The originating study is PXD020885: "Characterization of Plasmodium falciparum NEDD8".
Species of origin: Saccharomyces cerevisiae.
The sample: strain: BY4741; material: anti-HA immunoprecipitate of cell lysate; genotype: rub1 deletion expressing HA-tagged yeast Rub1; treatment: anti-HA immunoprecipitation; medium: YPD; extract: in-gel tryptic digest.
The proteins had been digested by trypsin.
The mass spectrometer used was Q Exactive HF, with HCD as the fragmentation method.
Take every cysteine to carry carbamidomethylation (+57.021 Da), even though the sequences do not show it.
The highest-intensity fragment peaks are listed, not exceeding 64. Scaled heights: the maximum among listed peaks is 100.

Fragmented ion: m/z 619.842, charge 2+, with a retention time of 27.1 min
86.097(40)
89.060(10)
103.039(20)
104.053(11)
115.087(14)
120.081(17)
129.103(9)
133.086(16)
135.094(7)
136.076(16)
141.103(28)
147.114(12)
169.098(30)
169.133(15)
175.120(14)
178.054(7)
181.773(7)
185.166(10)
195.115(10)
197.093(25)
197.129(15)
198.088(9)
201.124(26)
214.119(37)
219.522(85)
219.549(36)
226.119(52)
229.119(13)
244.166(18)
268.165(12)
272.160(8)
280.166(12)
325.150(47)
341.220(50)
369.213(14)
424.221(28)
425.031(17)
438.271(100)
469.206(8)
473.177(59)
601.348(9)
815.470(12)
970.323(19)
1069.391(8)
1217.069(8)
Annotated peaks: 86.097 [Imm-L/I]; 129.103 [y1-H2O]; 136.076 [Imm-Y]; 147.114 [y1]; 169.098 [a2]; 197.093 [b2]; 244.166 [y2]; 325.150 [b3]; 341.220 [y3]; 424.221 [b4]; 438.271 [y4]; 815.470 [y7]
Peptide call: [Formyl]-APQVYTIPPPK (prob. 90%)
Modified residues: formylation on the N-terminus
Calculated monoisotopic mass: 1237.6707 Da
Share of listed intensity explained: 38%
Bond coverage: 7 of 10
Neutral mass: 1237.669 Da
Residues whose order the peaks leave open: A1-P2, Y5-I7